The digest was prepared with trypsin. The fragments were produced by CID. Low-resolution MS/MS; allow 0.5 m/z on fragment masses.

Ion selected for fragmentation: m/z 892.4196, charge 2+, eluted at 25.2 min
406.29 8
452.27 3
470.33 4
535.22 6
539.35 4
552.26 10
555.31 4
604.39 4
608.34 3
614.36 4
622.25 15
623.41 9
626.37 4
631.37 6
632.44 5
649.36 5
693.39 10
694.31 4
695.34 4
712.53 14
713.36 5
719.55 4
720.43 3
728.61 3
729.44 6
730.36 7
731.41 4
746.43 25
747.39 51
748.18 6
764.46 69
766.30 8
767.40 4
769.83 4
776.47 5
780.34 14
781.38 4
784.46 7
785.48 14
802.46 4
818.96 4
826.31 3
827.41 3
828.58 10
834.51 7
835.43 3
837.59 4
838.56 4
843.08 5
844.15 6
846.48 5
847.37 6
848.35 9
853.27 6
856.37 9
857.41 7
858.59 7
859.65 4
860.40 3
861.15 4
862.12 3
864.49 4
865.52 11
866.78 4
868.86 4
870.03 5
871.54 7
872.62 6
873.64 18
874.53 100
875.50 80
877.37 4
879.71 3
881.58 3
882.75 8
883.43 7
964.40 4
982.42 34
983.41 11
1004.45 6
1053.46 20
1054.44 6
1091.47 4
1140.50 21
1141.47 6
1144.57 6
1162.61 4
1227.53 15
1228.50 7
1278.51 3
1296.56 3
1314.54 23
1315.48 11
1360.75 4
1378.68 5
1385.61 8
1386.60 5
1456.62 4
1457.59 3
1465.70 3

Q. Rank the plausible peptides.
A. TLLAASSSASDSASESGSR [99%]

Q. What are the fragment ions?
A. y4+ 406.29 | b5-H2O+ 452.27 | b5+ 470.33 | y5+ 535.22 | b6-H2O+ 539.35 | y6+ 622.25 | b7-H2O+ 626.37 | y7+ 693.39 | y7+ iso1 694.31 | b8+ 731.41 | y8+ 780.34 | y8+ iso1 781.38 | b9-H2O+ 784.46 | y17++ 785.48 | b9+ 802.46 | b10-H2O+ 871.54 | y9-H2O+ 877.37 | y10-H2O+ 964.40 | y10+ 982.42 | y10+ iso1 983.41 | b11+ 1004.45 | y11+ 1053.46 | y11+ iso1 1054.44 | b12+ 1091.47 | y12+ 1140.50 | y12+ iso1 1141.47 | b13-H2O+ 1144.57 | b13+ 1162.61 | y13+ 1227.53 | y13+ iso1 1228.50 | y14-H2O+ 1296.56 | y14+ 1314.54 | y14+ iso1 1315.48 | b15+ 1378.68 | y15+ 1385.61 | y15+ iso1 1386.60 | y16+ 1456.62 | y16+ iso1 1457.59 | b16+ 1465.70

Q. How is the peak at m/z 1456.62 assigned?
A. The peak at m/z 1456.62 is assigned to y16+, which represents the last 16 residues (AASSSASDSASESGSR), charge 1+.

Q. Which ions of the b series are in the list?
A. b5, b8, b9, b11, b12, b13, b15 and b16.

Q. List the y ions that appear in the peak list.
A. y4, y5, y6, y7, y8, y10, y11, y12, y13, y14, y15, y16 and y17.

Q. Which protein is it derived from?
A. Argonaute-like protein (CHLRE_04g214250v5, A0A2K3DTU5), residues 1045 to 1063.